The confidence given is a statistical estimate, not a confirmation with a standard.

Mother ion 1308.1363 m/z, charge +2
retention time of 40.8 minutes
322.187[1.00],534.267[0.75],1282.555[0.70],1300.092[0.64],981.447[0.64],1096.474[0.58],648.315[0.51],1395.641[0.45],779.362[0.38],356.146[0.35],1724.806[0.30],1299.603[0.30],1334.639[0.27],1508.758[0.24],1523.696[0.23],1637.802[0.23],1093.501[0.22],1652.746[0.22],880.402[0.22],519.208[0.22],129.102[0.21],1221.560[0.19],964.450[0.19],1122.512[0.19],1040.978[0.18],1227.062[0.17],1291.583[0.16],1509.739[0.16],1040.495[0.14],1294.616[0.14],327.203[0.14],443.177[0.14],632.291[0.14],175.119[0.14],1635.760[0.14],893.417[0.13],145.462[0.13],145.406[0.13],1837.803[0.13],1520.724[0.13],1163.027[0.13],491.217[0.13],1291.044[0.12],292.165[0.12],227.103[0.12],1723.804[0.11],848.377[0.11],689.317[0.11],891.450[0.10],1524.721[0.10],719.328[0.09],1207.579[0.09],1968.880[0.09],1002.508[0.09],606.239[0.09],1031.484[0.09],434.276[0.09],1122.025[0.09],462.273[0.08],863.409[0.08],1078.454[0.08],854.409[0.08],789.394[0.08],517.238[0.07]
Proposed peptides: {"TGANFQGIGRYETIESPEEYIGIA": 0.90}
Chemical formula: C116H175N29O40
Monoisotopic mass: 2614.2551 Da
Error: +1.1 ppm
Bond coverage: 10 of 23
Protein match: TonB-dependent receptor plug (Celly_0667, F0RBA0)
Protein positions: 243-266
Organism: Cellulophaga lytica
Precursor neutral mass: 2614.258 Da
Termini: one end was not made by the enzyme
Residues the ladder does not order: T1-F5, Q6-I8, G9-R10, Y11-E12, P17-E19, I21-A24
What each peak is:
m/z 1395.64: b13
m/z 1724.81: b16
m/z 1299.60: parent-NH3++
m/z 1508.76: b14
m/z 1637.80: b15
m/z 1040.50: b19++
m/z 1294.62: b12
m/z 491.22: b5
m/z 689.32: b13-H2O++
m/z 891.45: y8
m/z 1002.51: b10
m/z 1031.48: b19-H2O++
m/z 1122.03: b20++
m/z 854.41: b16-NH3++
m/z 789.39: b8

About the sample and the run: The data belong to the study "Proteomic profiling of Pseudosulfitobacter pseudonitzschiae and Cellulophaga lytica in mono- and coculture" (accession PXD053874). The study's record names Cellulophaga lytica and Pseudosulfitobacter pseudonitzschiae. The peptides come from proteins digested with trypsin. Note that the data were acquired on Orbitrap Exploris 480 with HCD fragmentation.